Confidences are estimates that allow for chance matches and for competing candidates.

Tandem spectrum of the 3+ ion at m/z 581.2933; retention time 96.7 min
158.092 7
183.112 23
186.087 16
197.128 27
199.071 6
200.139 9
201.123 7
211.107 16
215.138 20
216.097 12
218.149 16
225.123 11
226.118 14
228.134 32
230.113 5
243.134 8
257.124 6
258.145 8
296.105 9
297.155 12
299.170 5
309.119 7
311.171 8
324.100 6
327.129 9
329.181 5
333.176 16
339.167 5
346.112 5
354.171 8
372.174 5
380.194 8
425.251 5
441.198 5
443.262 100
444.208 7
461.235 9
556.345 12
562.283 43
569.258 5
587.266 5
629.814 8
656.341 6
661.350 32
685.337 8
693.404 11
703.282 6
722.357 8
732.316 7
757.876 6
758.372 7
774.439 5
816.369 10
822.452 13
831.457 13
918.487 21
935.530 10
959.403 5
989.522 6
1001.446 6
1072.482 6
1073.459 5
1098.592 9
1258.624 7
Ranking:
1. LNAGQC(cam)YIEHIPQAK, probability 0.99
PTMs: carbamidomethylation on C6
Chemical formula: C76H120N22O23S
Calculated mass: 1740.8617 Da
Precursor error: -2.1 ppm
Explained intensity: 50%
Order taken from the database: L1-N2, G4-Q5, P12-Q13, A14-K15
Annotation:
158.092 7 internal-NA-CO
183.112 23 ?
186.087 16 internal-NA
197.128 27 ?
199.071 6 ?
200.139 9 a2
201.123 7 y2-NH3
211.107 16 b2-NH3
215.138 20 ?
216.097 12 ?
218.149 16 y2
225.123 11 ?
226.118 14 internal-PQ
228.134 32 b2
230.113 5 ?
243.134 8 ?
257.124 6 internal-AGQ
258.145 8 ?
296.105 9 internal-C(cam)Y-CO
297.155 12 internal-PQA
299.170 5 b3
309.119 7 ?
311.171 8 ?
324.100 6 internal-C(cam)Y
327.129 9 ?
329.181 5 y3-NH3
333.176 16 ?
339.167 5 b4-NH3
346.112 5 ?
354.171 8 ?
372.174 5 ?
380.194 8 internal-IEH
425.251 5 y4-H2O
441.198 5 ?
443.262 100 y4
444.208 7 ?
461.235 9 ?
556.345 12 y5
562.283 43 ?
569.258 5 ?
587.266 5 ?
629.814 8 y10^2+
656.341 6 ?
661.350 32 ?
685.337 8 y11-NH3^2+
693.404 11 y6
703.282 6 ?
722.357 8 y12^2+
732.316 7 ?
757.876 6 y13^2+
758.372 7 y13^2+ isotope
774.439 5 ?
816.369 10 ?
822.452 13 y7
831.457 13 ?
918.487 21 ?
935.530 10 y8
959.403 5 ?
989.522 6 ?
1001.446 6 ?
1072.482 6 ?
1073.459 5 ?
1098.592 9 y9
1258.624 7 y10
Probable co-eluting peptide: EIESQYASGLVTQGEK, 3+, precursor 580.29. Ions: b2 243.134, y3 333.176, b3 372.174, y4 461.235, y5 562.283, b5 587.266, y6 661.350, y7 774.439, y8 831.457, y9 918.487, y10 989.522

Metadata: Sample organism: Pseudomonas aeruginosa PAO1. Digested with trypsin. The data come from Q Exactive.